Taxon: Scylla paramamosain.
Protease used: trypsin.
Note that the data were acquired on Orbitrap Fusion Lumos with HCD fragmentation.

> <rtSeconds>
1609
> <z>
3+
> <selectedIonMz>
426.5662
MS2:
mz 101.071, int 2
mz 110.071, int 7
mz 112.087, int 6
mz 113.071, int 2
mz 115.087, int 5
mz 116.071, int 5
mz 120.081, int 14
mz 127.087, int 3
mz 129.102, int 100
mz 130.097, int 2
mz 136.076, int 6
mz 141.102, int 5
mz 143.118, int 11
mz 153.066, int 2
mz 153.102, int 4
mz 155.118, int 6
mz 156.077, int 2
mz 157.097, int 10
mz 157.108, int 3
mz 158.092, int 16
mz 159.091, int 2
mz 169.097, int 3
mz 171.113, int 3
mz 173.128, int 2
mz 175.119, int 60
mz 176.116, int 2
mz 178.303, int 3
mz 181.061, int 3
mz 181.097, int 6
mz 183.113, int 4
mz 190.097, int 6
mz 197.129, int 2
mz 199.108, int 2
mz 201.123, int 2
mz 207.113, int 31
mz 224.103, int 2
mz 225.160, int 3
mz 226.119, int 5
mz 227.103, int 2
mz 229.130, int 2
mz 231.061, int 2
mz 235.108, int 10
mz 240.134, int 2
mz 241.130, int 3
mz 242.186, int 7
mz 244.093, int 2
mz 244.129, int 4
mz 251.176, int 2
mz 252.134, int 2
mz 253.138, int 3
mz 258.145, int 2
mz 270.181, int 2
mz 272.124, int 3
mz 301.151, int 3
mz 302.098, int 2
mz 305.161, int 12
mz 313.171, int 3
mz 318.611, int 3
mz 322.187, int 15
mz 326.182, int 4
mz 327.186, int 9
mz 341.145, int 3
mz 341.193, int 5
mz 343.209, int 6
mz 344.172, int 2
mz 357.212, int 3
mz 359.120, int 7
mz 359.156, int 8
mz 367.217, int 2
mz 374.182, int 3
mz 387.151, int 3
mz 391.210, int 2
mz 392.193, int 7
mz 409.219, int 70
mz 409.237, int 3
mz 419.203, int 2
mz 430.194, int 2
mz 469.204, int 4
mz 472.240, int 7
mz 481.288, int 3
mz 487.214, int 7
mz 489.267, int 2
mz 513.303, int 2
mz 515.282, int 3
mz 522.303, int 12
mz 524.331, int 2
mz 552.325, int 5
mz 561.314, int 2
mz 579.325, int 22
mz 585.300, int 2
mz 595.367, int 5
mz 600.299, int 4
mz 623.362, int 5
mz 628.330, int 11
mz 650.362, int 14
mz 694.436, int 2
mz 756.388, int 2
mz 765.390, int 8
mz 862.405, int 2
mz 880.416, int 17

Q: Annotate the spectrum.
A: 112.087 imm. R-NH3; 120.081 imm. F; 129.102 a2; 143.118 int(GL-CO); 157.097 b2; 157.108 y1-H2O; 158.092 y1-NH3; 171.113 int(GL); 173.128 int(LS-CO); 175.119 y1; 183.113 int(LS-H2O); 201.123 int(LS); 207.113 int(SF-CO); 231.061 int(DD); 235.108 int(SF); 240.134 int(GLS-H2O); 242.186 a3; 244.093 int(DAG); 244.129 int(KD); 258.145 int(GLS); 270.181 b3; 302.098 int(DDA); 305.161 y2-NH3; 322.187 y2; 357.212 int(LKD); 359.120 int(DDAG); 359.156 int(KDD); 391.210 y3-H2O; 392.193 y3-NH3; 409.219 y3; 430.194 int(KDDA); 472.240 int(LKDD); 513.303 b5; 522.303 y4; 561.314 y5-H2O; 579.325 y5; 628.330 b6; 650.362 y6; 756.388 b8; 765.390 y7; 862.405 y8-H2O; 880.416 y8

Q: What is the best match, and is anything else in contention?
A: GVLKDDAGLSFR (secure)

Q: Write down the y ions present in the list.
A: y1, y2, y3, y4, y5, y6, y7 and y8.